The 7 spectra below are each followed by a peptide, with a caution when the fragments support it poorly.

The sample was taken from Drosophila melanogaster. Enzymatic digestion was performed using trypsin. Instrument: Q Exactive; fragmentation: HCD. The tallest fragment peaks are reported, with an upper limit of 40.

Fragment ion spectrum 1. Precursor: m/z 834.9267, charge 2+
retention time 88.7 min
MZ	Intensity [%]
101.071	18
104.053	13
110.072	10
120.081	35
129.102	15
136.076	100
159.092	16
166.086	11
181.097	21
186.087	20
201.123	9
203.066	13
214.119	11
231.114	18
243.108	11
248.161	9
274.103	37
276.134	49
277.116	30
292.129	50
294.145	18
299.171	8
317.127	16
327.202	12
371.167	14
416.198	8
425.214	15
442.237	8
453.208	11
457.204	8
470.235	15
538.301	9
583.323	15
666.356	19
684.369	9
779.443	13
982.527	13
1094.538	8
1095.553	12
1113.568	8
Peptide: AGGGQVLTIGQMVYQF, 0.99
Matched peaks: 101.07 is a2; 104.05 is immonium M; 120.08 is immonium F; 136.08 is immonium Y; 166.09 is y1; 186.09 is b3; 231.11 is internal-MV; 243.11 is b4; 276.13 is y2-H2O; 277.12 is y2-NH3; 292.13 is internal-YQ; 294.15 is y2; 299.17 is internal-IGQ; 317.13 is internal-GQM; 371.17 is b5; 416.20 is internal-GQMV; 442.24 is a6; 453.21 is b6-NH3; 457.20 is y3; 470.24 is b6; 583.32 is b7; 666.36 is b8-H2O; 684.37 is b8; 779.44 is b9-H2O; 982.53 is b11; 1095.55 is b12-H2O; 1113.57 is b12

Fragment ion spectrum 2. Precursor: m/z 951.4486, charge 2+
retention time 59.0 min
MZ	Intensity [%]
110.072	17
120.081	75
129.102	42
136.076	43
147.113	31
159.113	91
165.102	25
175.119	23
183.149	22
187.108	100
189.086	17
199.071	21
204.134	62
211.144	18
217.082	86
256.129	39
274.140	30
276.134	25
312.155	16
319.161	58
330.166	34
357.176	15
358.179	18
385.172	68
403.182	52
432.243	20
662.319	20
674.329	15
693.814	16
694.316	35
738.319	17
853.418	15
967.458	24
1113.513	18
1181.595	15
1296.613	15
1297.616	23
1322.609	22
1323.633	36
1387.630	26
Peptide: none found

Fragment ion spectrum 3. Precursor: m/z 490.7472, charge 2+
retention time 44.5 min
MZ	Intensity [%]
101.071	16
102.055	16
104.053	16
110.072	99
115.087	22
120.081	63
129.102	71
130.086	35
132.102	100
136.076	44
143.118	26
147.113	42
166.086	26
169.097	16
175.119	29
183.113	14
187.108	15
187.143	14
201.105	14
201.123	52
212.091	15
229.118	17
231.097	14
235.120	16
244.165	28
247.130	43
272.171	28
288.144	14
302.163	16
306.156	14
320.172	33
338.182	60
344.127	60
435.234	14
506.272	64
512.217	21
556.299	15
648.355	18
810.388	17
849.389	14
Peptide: LSHPAPMDL, 0.99
Matched peaks: 104.05 is immonium M; 110.07 is immonium H; 132.10 is y1; 169.10 is internal-PA; 183.11 is b2-H2O; 201.12 is b2; 229.12 is y2-H2O; 235.12 is internal-HP; 247.13 is y2; 302.16 is b6++; 306.16 is internal-HPA; 320.17 is b3-H2O; 338.18 is b3; 344.13 is internal-PMD; 435.23 is b4; 506.27 is b5; 512.22 is internal-PAPMD; 849.39 is b8

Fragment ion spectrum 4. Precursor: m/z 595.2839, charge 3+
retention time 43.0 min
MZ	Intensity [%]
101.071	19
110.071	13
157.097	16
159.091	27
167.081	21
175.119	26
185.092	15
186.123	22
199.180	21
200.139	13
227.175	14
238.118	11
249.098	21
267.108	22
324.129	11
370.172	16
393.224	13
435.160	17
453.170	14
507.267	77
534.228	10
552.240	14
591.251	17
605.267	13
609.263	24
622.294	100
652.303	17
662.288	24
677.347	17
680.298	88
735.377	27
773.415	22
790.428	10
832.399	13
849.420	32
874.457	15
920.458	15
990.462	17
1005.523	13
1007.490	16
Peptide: EHGEVGAPSANLN[Deamidated]NAFR, 0.95
Matched peaks: 110.07 is immonium H; 157.10 is internal-VG; 167.08 is internal-PS-H2O; 175.12 is y1; 185.09 is internal-PS; 249.10 is b2-H2O; 267.11 is b2; 324.13 is b3; 370.17 is internal-PSAN; 393.22 is y3; 435.16 is b4-H2O; 453.17 is b4; 507.27 is y4; 534.23 is b5-H2O; 552.24 is b5; 591.25 is b6-H2O; 605.27 is y5-NH3; 609.26 is b6; 622.29 is y5; 652.30 is a7; 662.29 is b7-H2O; 680.30 is b7; 735.38 is y6; 832.40 is y7-NH3; 849.42 is y7; 920.46 is y8; 990.46 is y9-NH3; 1007.49 is y9

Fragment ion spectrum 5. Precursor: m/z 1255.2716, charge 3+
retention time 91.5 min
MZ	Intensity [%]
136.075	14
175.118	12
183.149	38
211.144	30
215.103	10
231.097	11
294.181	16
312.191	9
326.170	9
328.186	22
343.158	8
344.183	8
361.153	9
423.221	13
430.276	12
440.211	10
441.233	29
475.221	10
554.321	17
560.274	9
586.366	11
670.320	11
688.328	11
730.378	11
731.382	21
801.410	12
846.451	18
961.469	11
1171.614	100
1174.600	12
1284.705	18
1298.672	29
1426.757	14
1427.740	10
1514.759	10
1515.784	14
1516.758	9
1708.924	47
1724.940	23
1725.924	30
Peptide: STPTASGASNADQYDNIDDIPITELPLDMEGVAALR isolated at M+3, 0.85
Matched peaks: 136.08 is immonium Y; 175.12 is y1; 294.18 is internal-PIT-H2O; 312.19 is internal-PIT; 326.17 is internal-DIP; 343.16 is internal-DNI; 344.18 is internal-ITE; 430.28 is y4; 440.21 is b5-H2O; 441.23 is internal-PITE; 554.32 is internal-PITEL; 586.37 is y6; 846.45 is y8; 961.47 is y9; 1171.61 is y11; 1284.71 is y12; 1514.76 is y14; 1724.94 is y16

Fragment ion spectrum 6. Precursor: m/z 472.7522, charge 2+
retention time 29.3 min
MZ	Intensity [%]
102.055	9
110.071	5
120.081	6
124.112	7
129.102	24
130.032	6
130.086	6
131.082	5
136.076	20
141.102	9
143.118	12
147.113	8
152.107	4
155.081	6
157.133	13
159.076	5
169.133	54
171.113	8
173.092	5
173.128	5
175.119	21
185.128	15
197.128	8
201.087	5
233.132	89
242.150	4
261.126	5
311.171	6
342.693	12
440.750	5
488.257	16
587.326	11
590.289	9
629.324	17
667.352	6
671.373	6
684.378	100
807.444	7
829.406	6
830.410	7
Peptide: IAEPEVER isolated at M+2, 0.75
Matched peaks: 102.06 is immonium E; 157.13 is a2; 175.12 is y1; 185.13 is b2; 629.32 is y5; 829.41 is y7; 830.41 is y7 M+1

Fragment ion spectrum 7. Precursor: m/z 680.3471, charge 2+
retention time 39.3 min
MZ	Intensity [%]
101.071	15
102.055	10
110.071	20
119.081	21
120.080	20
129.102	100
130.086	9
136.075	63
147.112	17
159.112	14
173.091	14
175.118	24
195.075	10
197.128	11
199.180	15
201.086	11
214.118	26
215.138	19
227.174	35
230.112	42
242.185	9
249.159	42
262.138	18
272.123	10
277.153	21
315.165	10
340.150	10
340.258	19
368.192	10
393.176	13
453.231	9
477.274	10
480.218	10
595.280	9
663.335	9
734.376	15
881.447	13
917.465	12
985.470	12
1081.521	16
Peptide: TQYIHNVELKD, 0.40
Matched peaks: 101.07 is immonium Q; 102.06 is immonium E; 110.07 is immonium H; 136.08 is immonium Y; 230.11 is b2; 262.14 is y2; 393.18 is b3; 480.22 is internal-HNVE; 985.47 is b8; 1081.52 is b9-NH3